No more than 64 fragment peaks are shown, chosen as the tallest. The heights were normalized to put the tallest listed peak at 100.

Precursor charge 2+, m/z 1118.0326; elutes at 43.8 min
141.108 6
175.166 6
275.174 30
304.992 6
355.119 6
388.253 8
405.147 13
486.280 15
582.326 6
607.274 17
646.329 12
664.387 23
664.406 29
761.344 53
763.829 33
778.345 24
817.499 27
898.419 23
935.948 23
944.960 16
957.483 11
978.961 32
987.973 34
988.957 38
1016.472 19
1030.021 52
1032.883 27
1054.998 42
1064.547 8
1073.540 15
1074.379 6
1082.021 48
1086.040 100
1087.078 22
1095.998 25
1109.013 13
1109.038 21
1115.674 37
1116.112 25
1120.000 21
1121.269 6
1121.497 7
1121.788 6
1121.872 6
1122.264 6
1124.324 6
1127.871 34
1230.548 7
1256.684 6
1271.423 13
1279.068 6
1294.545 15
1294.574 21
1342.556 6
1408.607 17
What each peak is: y3 275.174, y4 388.253, internal-ADAM[Oxidation] 405.147, b6-CH4SO 582.326, b6 646.329, y6 664.406, b7 761.344, y19-H2O^2 978.961, y19^2 987.973, b19^2 1016.472, p-CH4SO^2 1086.040, p-H2O^2 1109.038, b12 1294.574, b14 1408.607
Proposed sequence: IM[Oxidation]KGEADAM[Oxidation]SLDGGYLYIAGK
Est. probability: 90%
Formula: C97H155N23O33S2 | Monoisotopic mass: 2234.0599 Da | Precursor mass error: -4.1 ppm | Matched intensity: 35% | Bonds covered: 9 of 20 | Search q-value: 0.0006

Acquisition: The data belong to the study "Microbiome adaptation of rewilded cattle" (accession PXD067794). The material is from Bos taurus. Sample details: material: feces; setting: rewilded free-ranging herd, forest and coastal foraging; extract: microbial cell protein, in-gel tryptic digest. Digestion of the proteins employed trypsin. Instrument = timsTOF Pro.